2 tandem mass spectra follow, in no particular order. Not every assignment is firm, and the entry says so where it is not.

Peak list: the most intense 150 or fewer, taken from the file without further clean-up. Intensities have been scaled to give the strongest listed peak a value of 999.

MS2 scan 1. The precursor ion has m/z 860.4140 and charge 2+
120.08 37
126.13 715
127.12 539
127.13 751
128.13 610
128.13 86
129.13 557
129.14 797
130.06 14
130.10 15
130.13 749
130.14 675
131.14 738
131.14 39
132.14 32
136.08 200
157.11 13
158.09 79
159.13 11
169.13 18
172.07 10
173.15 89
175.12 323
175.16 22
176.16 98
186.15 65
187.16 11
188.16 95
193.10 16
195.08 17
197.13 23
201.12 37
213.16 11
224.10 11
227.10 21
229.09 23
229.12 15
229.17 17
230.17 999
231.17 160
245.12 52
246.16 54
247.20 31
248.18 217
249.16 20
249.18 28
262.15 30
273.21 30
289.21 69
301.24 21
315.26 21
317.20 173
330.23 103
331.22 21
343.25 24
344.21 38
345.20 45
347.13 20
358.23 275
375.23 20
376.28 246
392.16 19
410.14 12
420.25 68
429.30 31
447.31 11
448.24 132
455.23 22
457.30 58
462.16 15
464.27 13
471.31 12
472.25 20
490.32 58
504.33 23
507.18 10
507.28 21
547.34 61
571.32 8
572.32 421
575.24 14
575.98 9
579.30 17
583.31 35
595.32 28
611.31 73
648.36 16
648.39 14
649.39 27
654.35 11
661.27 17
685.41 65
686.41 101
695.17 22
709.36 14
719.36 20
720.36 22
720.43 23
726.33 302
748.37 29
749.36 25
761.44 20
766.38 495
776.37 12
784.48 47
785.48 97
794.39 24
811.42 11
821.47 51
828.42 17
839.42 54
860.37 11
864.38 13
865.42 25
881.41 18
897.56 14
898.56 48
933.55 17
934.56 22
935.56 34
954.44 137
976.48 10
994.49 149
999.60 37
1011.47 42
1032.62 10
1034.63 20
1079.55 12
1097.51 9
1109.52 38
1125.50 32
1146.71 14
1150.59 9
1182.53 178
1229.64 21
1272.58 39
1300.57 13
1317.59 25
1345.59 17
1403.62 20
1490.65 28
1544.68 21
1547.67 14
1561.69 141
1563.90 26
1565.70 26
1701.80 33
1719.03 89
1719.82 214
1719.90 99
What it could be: {"[+229.1629]-SMYDLDGNGYISR": "99%"}
Identified fragments:
175.12,y1
262.15,y2
375.23,y3
595.32,y5
709.36,y6
766.38,y7
881.41,y8
994.49,y9
1109.52,y10
1272.58,y11
1403.62,y12
317.20,b1
448.24,b2
611.31,b3
726.33,b4
839.42,b5
954.44,b6
1011.47,b7
1125.50,b8
1182.53,b9
1345.59,b10
157.11,y1-18
158.09,y1-17
245.12,y2-17
748.37,y7-18
749.36,y7-17
864.38,y8-17
976.48,y9-18
289.21,a1
420.25,a2
583.31,a3
811.42,a5
1097.51,a8
1317.59,a10
1719.82,precursor
229.09,int(GNG)
392.16,int(GNGY)
410.14,int(MYD)
136.08,Y immonium
230.17,intact tag
126.13,reporter ion
127.12,reporter ion
127.13,reporter ion
128.13,reporter ion
128.13,reporter ion
129.13,reporter ion
129.14,reporter ion
130.13,reporter ion
130.14,reporter ion
131.14,reporter ion
131.14,reporter ion
132.14,reporter ion isotope
231.17,intact tag isotope

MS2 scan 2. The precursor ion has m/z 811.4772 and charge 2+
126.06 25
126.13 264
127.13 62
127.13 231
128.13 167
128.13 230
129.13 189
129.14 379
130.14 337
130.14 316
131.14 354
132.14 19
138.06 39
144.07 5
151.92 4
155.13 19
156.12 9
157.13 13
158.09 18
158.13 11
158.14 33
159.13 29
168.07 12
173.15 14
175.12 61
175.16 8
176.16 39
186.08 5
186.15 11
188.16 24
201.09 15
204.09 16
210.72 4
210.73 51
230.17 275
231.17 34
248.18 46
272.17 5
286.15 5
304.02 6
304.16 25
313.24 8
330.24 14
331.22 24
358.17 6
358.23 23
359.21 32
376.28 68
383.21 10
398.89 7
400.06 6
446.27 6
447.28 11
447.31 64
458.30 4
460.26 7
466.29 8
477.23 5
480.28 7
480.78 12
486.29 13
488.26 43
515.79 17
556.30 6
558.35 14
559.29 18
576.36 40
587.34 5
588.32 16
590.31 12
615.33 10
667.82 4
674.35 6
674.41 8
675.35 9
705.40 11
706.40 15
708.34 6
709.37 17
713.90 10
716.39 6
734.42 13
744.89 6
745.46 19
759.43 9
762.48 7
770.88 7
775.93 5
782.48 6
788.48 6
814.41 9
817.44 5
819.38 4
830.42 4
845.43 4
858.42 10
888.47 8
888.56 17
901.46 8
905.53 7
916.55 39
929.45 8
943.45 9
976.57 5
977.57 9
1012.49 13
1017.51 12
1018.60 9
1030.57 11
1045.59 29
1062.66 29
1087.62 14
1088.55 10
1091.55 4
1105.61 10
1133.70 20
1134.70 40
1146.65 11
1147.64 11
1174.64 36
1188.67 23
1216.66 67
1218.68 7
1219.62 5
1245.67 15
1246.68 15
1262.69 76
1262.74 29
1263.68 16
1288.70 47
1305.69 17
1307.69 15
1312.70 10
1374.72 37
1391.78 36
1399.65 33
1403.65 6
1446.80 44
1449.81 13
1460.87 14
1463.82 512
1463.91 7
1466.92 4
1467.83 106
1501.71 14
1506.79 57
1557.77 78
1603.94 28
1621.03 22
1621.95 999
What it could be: {"[+229.1629]-EEAEK[+229.1629]EAK[+229.1629] isolated at M+1": "75%", "[+229.1629]-EEAK[+229.1629]EEAK[+229.1629] isolated at M+1": "5%"}
The order of two neighbouring residues is in doubt.
Identified fragments (first sequence):
376.28,y1
447.31,y2
576.36,y3
1062.66,y5
1133.70,y6
1262.74,y7
359.21,b1
488.26,b2
559.29,b3
1045.59,b5
1174.64,b6
1245.67,b7
558.35,y3-18
331.22,a1
460.26,a2
1146.65,a6
230.17,intact tag
126.13,reporter ion
127.13,reporter ion
127.13,reporter ion
128.13,reporter ion
128.13,reporter ion
129.13,reporter ion
129.14,reporter ion
130.14,reporter ion
130.14,reporter ion
131.14,reporter ion
132.14,reporter ion isotope
231.17,intact tag isotope
1134.70,y6 isotope
1147.64,a6 isotope
1246.68,b7 isotope

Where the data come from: The protein sample was treated with trypsin for digestion. Acquisition was done on Q Exactive. The peak lists were processed by MaxQuant, which moves fragments of known charge to their 1+ m/z.